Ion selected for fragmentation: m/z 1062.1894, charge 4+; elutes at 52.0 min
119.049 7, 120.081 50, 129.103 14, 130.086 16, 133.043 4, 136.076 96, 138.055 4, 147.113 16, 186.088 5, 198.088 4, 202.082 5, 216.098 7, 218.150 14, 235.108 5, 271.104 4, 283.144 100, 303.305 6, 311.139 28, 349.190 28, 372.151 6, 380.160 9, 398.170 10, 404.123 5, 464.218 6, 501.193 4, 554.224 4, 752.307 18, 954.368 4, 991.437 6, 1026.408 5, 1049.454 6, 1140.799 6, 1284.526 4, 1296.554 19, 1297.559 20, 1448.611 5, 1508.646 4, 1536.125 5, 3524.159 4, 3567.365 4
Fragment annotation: Imm-F (120.081); y1-18 (129.103); y1-17 (130.086); Imm-C(cam) (133.043); Imm-Y (136.076); y1 (147.113); int(GQ) (186.088); int(NT-18) (198.088); int(SN) (202.082); int(NT) (216.098); y2 (218.150); int(FS) (235.108); a2 (283.144); b2 (311.139); y3 (349.190); b3-18 (380.160); b3 (398.170); int(DC[Carbamidomethyl]Q) (404.123); y4 (464.218); y6 (752.307); y8 (954.368); y12 (1296.554); y12 13C (1297.559); y25-18^2+ (1448.611); y14 (1508.646)
Leading candidate: YFSSNTEGQC[Carbamidomethyl]GTC[Carbamidomethyl]TNSQIDDC[Carbamidomethyl]RRPDGTIASDC[Carbamidomethyl]QDMAK - 90%
Calculated monoisotopic mass: 4244.7198 Da
Precursor mass error: +2.0 ppm
Explained intensity: 87%
Backbone bonds with an ion: 10 of 36
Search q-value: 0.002
Organism: Mus musculus
Observed mass: 4244.728 Da

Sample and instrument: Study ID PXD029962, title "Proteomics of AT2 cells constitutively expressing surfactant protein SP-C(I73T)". Organism: Mus musculus. The sample: strain: C57BL/6J; material: isolated lung alveolar type 2 cells; genotype: Sftpc I73T knock-in (I73T/CreERT). Digestion enzyme: trypsin. Data were collected with HCD fragmentation on Q Exactive HF.